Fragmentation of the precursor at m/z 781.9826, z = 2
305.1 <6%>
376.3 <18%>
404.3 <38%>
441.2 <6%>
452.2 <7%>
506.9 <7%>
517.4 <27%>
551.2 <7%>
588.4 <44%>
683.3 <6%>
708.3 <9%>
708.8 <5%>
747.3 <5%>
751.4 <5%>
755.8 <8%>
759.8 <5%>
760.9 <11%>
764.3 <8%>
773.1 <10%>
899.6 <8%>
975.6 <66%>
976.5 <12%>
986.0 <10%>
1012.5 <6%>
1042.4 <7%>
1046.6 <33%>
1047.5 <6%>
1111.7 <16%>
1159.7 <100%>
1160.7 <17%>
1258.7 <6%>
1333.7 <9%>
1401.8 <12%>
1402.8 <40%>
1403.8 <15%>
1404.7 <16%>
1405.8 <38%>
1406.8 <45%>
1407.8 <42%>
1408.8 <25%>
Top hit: (+304.21)-VLAPTLLVYGGR
Probability: 99%
Precursor mass error: -0.6 ppm
Explained intensity: 54%
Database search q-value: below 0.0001
From protein: N-formylglutamate deformylase (KY5_5280, A0A291QFG4)
Organism: Streptomyces formicae
Precursor neutral mass: 1561.951 Da
Stretches of unproven order: P4-L6, Y9-R12
Peak labels:
305.1 <6%> [n/a]
376.3 <18%> [a1]
404.3 <38%> [b1]
441.2 <6%> [n/a]
452.2 <7%> [y4]
506.9 <7%> [n/a]
517.4 <27%> [b2]
551.2 <7%> [y5]
588.4 <44%> [b3]
683.3 <6%> [n/a]
708.3 <9%> [n/a]
708.8 <5%> [n/a]
747.3 <5%> [n/a]
751.4 <5%> [n/a]
755.8 <8%> [n/a]
759.8 <5%> [n/a]
760.9 <11%> [n/a]
764.3 <8%> [n/a]
773.1 <10%> [parent-H2O++]
899.6 <8%> [b6]
975.6 <66%> [y9]
976.5 <12%> [y9 M+1]
986.0 <10%> [n/a]
1012.5 <6%> [b7]
1042.4 <7%> [n/a]
1046.6 <33%> [y10]
1047.5 <6%> [y10 M+1]
1111.7 <16%> [b8]
1159.7 <100%> [y11]
1160.7 <17%> [y11 M+1]
1258.7 <6%> [n/a]
1333.7 <9%> [n/a]
1401.8 <12%> [n/a]
1402.8 <40%> [n/a]
1403.8 <15%> [n/a]
1404.7 <16%> [n/a]
1405.8 <38%> [n/a]
1406.8 <45%> [n/a]
1407.8 <42%> [n/a]
1408.8 <25%> [n/a]

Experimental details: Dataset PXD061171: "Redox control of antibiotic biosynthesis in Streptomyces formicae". Source species: Streptomyces formicae. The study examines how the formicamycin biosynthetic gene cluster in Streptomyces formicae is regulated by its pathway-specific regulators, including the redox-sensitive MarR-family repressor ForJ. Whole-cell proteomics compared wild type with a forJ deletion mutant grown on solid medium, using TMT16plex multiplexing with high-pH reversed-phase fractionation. Recorded for this sample: material: whole-cell biomass; medium: SFM agar; time: 5 days growth. Protein cleavage by trypsin. Instrument: Orbitrap Eclipse (fragmentation by CID). Fragment tolerance: 0.5 m/z.